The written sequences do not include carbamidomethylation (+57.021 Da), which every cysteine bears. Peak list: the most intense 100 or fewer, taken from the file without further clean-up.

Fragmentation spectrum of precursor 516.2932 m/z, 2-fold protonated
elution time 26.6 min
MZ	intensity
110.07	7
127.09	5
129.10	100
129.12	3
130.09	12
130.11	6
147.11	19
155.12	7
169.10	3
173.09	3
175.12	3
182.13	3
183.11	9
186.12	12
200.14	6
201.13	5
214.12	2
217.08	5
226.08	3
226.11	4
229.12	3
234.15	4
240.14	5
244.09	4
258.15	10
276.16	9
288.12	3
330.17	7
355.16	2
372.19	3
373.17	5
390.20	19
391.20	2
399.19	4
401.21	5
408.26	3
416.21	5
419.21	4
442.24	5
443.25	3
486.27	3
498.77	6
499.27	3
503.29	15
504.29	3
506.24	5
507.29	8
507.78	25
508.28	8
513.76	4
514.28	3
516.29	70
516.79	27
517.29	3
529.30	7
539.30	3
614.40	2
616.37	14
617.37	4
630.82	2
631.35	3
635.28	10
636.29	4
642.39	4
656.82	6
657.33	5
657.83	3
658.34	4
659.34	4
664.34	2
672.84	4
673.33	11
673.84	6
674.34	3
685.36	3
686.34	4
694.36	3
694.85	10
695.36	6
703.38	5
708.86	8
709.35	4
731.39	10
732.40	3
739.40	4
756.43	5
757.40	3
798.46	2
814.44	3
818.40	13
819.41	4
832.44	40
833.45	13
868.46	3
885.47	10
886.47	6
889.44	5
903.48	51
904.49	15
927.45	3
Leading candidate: KATDILNEK
Probability: 99%
PTMs: none
Theoretical neutral mass: 1030.5659 Da
Matched intensity: 71%
Backbone bonds with an ion: 8 of 8
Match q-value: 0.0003
Observed mass: 1030.572 Da
Fragment assignments:
- 147.11: y1
- 276.16: y2
- 390.20: y3
- 503.29: y4
- 616.37: y5
- 731.39: y6
- 832.44: y7
- 903.48: y8
- 200.14: b2
- 416.21: b4
- 529.30: b5
- 642.39: b6
- 756.43: b7
- 885.47: b8
- 129.10: y1-18
- 130.09: y1-17
- 258.15: y2-18
- 372.19: y3-18
- 373.17: y3-17
- 814.44: y7-18
- 182.13: b2-18
- 183.11: b2-17
- 399.19: b4-17
- 739.40: b7-17
- 868.46: b8-17
- 507.29: precursor-18^2+
- 507.78: precursor-17^2+
- 516.29: precursor^2+
- 173.09: int AT
- 201.13: int DI-28
- 217.08: int TD
- 226.08: int NE-18
- 229.12: int DI
- 244.09: int NE
- 288.12: int ATD
- 330.17: int TDI
- 401.21: int ATDI
- 443.25: int TDIL
- 130.11: y1-18 M+1
- 391.20: y3 M+1
- 504.29: y4 M+1
- 508.28: precursor-17^2+ M+1
- 516.79: precursor^2+ M+1
- 617.37: y5 M+1
- 833.45: y7 M+1
- 886.47: b8 M+1
- 904.49: y8 M+1

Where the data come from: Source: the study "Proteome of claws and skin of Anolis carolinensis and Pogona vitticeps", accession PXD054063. The study covers Anolis carolinensis and Pogona vitticeps. Conditions of this sample: material: back skin. Proteolytic enzyme: trypsin. Recorded with HCD fragmentation (instrument: Orbitrap Exploris 480).